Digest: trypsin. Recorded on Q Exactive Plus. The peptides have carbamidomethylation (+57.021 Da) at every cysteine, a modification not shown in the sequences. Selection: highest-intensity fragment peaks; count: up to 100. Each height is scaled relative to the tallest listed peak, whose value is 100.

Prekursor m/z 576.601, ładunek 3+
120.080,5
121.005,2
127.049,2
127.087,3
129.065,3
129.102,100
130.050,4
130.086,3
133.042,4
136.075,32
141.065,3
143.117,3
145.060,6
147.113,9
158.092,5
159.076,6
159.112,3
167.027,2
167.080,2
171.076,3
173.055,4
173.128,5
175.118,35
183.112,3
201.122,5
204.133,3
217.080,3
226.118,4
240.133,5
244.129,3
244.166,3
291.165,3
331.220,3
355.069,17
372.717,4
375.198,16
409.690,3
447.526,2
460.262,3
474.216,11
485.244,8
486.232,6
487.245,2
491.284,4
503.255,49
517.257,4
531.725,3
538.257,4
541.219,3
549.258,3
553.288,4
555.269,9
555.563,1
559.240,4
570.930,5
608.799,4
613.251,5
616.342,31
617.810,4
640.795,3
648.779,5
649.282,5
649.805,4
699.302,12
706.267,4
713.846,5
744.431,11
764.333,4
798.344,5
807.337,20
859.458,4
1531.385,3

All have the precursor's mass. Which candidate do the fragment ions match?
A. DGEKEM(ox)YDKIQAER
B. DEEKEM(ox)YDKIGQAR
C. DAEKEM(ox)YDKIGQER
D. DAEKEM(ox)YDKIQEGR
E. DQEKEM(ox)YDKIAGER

DGEKEM(ox)YDKIQAER, labeled A.

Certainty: 99%
Interpreted peaks: 136.075 = Imm-Y, 145.060 = a2, 158.092 = y1-NH3, 173.055 = b2, 175.118 = y1, 244.129 = DK internal, 372.717 = y6++, 375.198 = y3, 485.244 = y4-H2O, 486.232 = y4-NH3, 503.255 = y4, 538.257 = y13+++, 541.219 = b5-H2O, 555.269 = precursor-CH4SO+++, 559.240 = b5, 570.930 = precursor-NH3+++, 616.342 = y5, 640.795 = y10-H2O++, 649.805 = y10++, 706.267 = b6, 713.846 = y11++, 744.431 = y6, 859.458 = y7